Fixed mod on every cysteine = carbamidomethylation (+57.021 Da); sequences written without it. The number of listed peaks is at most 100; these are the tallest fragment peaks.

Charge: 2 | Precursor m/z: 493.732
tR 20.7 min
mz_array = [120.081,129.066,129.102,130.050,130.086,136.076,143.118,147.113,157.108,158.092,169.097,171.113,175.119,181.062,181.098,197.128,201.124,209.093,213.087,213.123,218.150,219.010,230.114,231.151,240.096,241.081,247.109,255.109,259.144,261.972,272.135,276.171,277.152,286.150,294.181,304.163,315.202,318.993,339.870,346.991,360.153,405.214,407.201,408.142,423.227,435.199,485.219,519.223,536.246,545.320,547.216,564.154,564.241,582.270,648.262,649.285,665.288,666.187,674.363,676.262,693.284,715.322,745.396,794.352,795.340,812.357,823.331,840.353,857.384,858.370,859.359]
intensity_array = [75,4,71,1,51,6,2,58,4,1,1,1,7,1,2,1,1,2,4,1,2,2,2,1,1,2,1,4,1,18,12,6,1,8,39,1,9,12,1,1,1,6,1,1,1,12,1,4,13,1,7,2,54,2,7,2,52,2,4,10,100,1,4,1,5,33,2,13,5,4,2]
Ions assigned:
mz,ion
147.113,y1 +K
294.181,y2 +F
423.227,y3 +E
715.322,y5 +YE
272.135,b2 +RD
435.199,b3 +Y
564.241,b4 +E
693.284,b5 +E
840.353,b6 +F
129.102,y1-H2O
130.086,y1-NH3
276.171,y2-H2O
277.152,y2-NH3
405.214,y3-H2O
255.109,b2-NH3
547.216,b4-NH3
676.262,b5-NH3
823.331,b6-NH3
407.201,a3
536.246,a4
665.288,a5
812.357,a6
485.219,p-NH3^2+
408.142,internal DYE
120.081,Imm-F
136.076,Imm-Y
Candidate: RDYEEFK
Certainty: very high
Chemical formula: C44H63N11O15
Calculated monoisotopic mass: 985.4505 Da
Neutral mass: 985.449 Da
Residues whose order the peaks leave open: R1-D2

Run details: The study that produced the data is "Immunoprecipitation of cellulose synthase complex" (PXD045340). Source organism: Arabidopsis thaliana. Sample details: material: seedlings; genotype: expressing LTi6b-GFP; treatment: control bait LTi6b-GFP; time: 10 days old; extract: GFP-Trap immunoprecipitation, on-bead trypsin digest. Digestion was done with trypsin. Instrument and fragmentation method: Q Exactive, HCD.